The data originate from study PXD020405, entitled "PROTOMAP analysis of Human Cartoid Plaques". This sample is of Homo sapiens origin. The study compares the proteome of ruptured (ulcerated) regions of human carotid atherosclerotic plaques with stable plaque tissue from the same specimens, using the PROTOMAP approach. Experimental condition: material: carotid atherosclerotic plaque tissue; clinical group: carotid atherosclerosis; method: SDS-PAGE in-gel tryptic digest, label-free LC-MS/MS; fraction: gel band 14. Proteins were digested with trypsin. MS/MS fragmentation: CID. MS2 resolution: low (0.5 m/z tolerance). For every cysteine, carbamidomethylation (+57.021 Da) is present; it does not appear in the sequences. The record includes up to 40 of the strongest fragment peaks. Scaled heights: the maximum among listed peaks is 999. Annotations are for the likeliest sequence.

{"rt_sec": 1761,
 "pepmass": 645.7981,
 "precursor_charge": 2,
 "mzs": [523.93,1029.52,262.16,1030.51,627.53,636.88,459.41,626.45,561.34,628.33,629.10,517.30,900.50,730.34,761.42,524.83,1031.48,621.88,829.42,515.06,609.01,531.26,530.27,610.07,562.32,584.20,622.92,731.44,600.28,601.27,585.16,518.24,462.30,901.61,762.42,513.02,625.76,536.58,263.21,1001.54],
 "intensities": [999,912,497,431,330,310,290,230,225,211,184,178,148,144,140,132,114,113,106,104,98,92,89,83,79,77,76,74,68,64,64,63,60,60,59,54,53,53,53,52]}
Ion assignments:
y2 +SR 262.16
y4 +AE 462.30
y5 +V 561.34
y7 +AE 761.42
y8^2 +R 459.41
y9^2 +E 523.93
b4 530.27
b5 +A 601.27
b6 +E 730.34
b7 +V 829.42
b9 +AE 1029.52
b5-NH3 584.20
a9 1001.54
b8 or y8-NH3 900.50
precursor-H2O^2 636.88
y5 M+1 562.32
b6 M+1 731.44
y7 M+1 762.42
b9 M+1 1030.51
Best candidate: (fo)-SEERAEVAESR
How sure: 0.75
Competing matches: S(fo)EERAEVAESR, probability 0.15